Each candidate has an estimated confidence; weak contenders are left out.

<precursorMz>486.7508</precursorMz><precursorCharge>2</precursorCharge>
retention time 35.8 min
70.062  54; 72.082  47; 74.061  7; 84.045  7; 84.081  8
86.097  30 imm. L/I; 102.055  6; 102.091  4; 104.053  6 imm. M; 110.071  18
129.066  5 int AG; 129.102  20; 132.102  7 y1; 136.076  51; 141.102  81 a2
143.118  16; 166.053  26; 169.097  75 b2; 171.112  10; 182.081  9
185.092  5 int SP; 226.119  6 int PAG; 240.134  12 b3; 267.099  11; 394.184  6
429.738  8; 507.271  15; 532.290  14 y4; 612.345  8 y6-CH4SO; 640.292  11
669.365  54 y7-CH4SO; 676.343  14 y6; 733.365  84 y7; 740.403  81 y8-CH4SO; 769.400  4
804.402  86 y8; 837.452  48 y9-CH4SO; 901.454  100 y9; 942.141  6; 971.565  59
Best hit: APAGGSPRM(ox)L
Conf.: secure
Other candidates: none
Modifications: oxidation on M9
Formula: C40H69N13O13S
Precursor mass error: +1.2 ppm
Bonds covered: 6 of 9
Observed mass: 971.487 Da
Order taken from the database: G5-S6, P7-M9

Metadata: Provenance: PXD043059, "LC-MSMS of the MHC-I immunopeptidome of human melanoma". organism=Homo sapiens. Conditions of this sample: extract: MHC class I immunoprecipitated peptides. The peptides under study were measured in the absence of a protease digestion step. Data acquired on orbitrap.